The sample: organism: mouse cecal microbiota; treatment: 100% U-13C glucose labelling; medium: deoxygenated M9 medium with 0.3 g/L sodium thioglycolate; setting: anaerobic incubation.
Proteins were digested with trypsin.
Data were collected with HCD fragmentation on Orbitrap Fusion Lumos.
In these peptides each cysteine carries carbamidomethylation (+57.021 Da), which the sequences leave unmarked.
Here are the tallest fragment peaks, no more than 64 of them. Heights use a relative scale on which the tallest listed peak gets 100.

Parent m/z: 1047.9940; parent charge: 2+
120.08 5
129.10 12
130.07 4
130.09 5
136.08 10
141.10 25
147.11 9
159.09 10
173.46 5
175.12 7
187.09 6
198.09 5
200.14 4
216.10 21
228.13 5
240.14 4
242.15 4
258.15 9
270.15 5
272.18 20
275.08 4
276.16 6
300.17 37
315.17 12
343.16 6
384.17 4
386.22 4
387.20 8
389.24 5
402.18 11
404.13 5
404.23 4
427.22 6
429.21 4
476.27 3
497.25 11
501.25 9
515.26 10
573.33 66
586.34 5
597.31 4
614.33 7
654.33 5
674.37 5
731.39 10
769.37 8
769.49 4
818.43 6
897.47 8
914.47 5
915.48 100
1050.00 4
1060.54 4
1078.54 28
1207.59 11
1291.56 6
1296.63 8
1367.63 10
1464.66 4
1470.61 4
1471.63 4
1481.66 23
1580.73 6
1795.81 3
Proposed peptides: {"IWSQVNCEYPSGTPSLEK": "confident"}
Modified residues: only the fixed ones | Chemical formula: C92H139N23O31S | Bonds covered: 16 of 17 | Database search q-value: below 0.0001 | Observed mass: 2093.973 Da
Matched peaks:
129.10: y1-H2O
130.09: y1-NH3
136.08: imm Y
147.11: y1
159.09: imm W
198.09: int SQ-H2O
200.14: int QV-CO
216.10: int SQ
228.13: int QV
258.15: y2-H2O
272.18: a2
275.08: int NC
276.16: y2
300.17: b2
315.17: int SQV
343.16: int PSGT
384.17: int WSQ-H2O
387.20: b3
389.24: y3
402.18: int WSQ
404.13: int NCE
427.22: int PSLE
429.21: int SQVN
476.27: y4
497.25: b4-H2O
501.25: int WSQV
515.26: b4
573.33: y5
586.34: a5
597.31: b5-NH3
614.33: b5
674.37: y6
731.39: y7
818.43: y8
897.47: y9-H2O
915.48: y9
1060.54: y10-H2O
1078.54: y10
1207.59: y11
1367.63: y12
1481.66: y13
1580.73: y14
1795.81: y16